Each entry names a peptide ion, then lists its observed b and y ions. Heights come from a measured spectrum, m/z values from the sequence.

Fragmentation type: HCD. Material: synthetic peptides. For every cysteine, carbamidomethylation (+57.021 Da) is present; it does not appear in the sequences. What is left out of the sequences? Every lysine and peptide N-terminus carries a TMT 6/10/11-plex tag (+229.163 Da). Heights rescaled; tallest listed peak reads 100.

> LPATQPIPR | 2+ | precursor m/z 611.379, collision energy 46
175.12 34 y1
272.17 67 y2
343.25 100 b1
385.26 4 y3
440.31 5 b2
482.31 47 y4
511.34 41 b3
610.37 7 y5
612.39 34 b4
711.41 11 y6
740.45 41 b5
782.45 11 y7
837.50 3 b6
879.50 71 y8

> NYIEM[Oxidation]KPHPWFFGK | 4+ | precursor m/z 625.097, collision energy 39
290.69 2 y3++
344.21 13 b1
376.28 21 y1
433.30 73 y2
496.61 13 b8+++
505.79 18 y6++
507.28 22 b2
528.96 3 b9+++
534.65 1 y9+++
580.37 100 y3
583.66 1 y10+++
590.98 7 b10+++
620.36 17 b3
622.84 1 y8++
627.35 43 b6++
640.01 3 b11+++
675.88 3 b7++
727.43 96 y4
744.41 32 b8++
749.40 15 b4
913.51 17 y5
1010.57 14 y6
1061.55 1 b13++

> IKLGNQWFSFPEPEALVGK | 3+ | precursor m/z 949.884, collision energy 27
343.25 3 b1
350.76 1 b2++
376.28 5 y1
407.30 1 b3++
433.30 31 y2
471.79 32 y7++
492.83 2 b5++
532.37 20 y3
556.86 13 b6++
584.84 45 y9++
645.45 10 y4
649.90 27 b7++
658.38 16 y10++
700.51 1 b2
701.89 2 y11++
716.49 8 y5
723.44 44 b8++
766.95 55 b9++
775.43 2 y12++
840.49 100 b10++
845.53 2 y6
868.47 1 y13++
889.01 2 b11++
942.58 33 y7
953.53 38 b12++
984.66 1 b5
1066.58 4 b14++
1071.62 4 y8
1102.10 4 b15++
1112.72 2 b6
1158.64 3 b16++
1168.68 40 y9
1208.18 3 b17++
1298.80 1 b7
1315.75 3 y10
1402.78 4 y11
1445.87 1 b8
1532.90 2 b9
1549.85 1 y12
1679.97 2 b10

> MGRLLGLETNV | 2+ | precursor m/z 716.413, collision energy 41
232.13 19 y2
361.21 23 b1
400.75 9 b5++
418.23 7 b2
429.27 33 b6++
485.81 24 b7++
550.33 100 b8++
574.33 21 b3
600.85 30 b9++
657.87 36 b10++
857.52 14 b6
970.61 11 b7
1099.65 23 b8
1200.70 8 b9